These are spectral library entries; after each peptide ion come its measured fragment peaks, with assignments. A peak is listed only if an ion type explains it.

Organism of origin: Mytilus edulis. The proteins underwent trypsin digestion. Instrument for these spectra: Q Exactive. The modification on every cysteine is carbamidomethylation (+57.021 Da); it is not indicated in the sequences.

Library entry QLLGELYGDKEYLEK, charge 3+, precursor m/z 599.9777
129.10 45 y1-H2O
130.09 24 y1-NH3
136.07 100 imm Y
147.11 28 y1
214.15 32 a2
224.14 29 b2-H2O
258.14 28 y2-H2O
276.15 13 y2
300.15 41 int. LGE
523.29 38 b5-H2O
552.30 18 y4
572.78 17 y9^2+
593.97 14 prec-H2O^3+
629.32 21 y10^2+
636.37 22 b6-H2O
663.33 14 y5-H2O
681.34 18 y5
722.35 37 y12^2+
809.43 20 y6
924.46 13 y7
981.49 61 y8
1144.55 33 y9
Confidence: 99%

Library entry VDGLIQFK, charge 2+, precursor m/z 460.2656
72.08 100 imm V
84.04 5 imm Q-NH3
84.08 10 imm K-NH3
86.10 85 imm L/I
88.04 2 imm D
101.07 5 imm Q
120.08 17 imm F
129.10 12 y1-H2O
130.09 7 y1-NH3
143.12 5 int. GL-CO
147.11 9 y1
171.11 2 int. GL
187.11 16 a2
215.10 10 b2
242.15 8 int. IQ
248.14 2 int. QF-CO
272.12 5 b3
276.13 3 int. QF
284.20 5 int. GLI
286.14 12 int. DGL
294.18 13 y2
399.22 4 int. DGLI
404.23 8 y3-H2O
405.21 11 y3-NH3
422.24 9 y3
535.32 13 y4
705.43 12 y6
802.44 1 y7-H2O
820.45 14 y7
Confidence: 99%